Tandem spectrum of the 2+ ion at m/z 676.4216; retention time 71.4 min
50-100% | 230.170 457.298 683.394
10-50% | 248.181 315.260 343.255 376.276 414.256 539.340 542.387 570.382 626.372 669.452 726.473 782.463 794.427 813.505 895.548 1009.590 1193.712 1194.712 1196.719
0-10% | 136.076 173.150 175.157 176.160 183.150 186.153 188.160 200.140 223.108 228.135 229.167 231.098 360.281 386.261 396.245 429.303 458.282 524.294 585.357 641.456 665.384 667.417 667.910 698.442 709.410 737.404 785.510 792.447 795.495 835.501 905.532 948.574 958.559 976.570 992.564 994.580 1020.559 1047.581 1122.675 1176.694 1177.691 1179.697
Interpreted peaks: 376.276 [y1 +K[TMT6plex]], 539.340 [y2 +Y], 626.372 [y3 +S], 683.394 [y4 +G], 782.463 [y5 +V], 895.548 [y6 +I], 1009.590 [y7 +N], 343.255 [b1 +[TMT6plex]-L], 457.298 [b2 +N], 570.382 [b3 +I], 669.452 [b4 +V], 726.473 [b5 +G], 813.505 [b6 +S], 976.570 [b7 +Y], 665.384 [y4-18], 992.564 [y7-17], 795.495 [b6-18], 958.559 [b7-18], 315.260 [a1], 429.303 [a2], 542.387 [a3], 641.456 [a4], 785.510 [a6], 948.574 [a7], 667.417 [p-18(2+)], 667.910 [p-17(2+)], 200.140 [int(NI-28)], 228.135 [int(NI)], 136.076 [immonium Y], 230.170 [whole tag]
Assignment: [TMT6plex]-LNIVGSYK[TMT6plex], 0.99
Modifications: a TMT 6/10/11-plex tag on the N-terminus and a TMT 6/10/11-plex tag on K8 | Share of listed intensity explained: 75% | From protein: GH20621p (Jhbp13, Q9VK12) | Organism: Drosophila melanogaster | Precursor neutral mass: 1350.829 Da | Residues the ladder does not order: none

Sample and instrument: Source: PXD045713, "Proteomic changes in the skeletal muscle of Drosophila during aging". Sampled organism(s): Drosophila melanogaster. The sample: run type: fraction series; strain: w1118; material: thorax (skeletal muscle), male; mixed conditions: age 1 week and 8 weeks; fraction: 14. The peptides come from proteins digested with trypsin. Instrument: Orbitrap Fusion; fragmentation: HCD.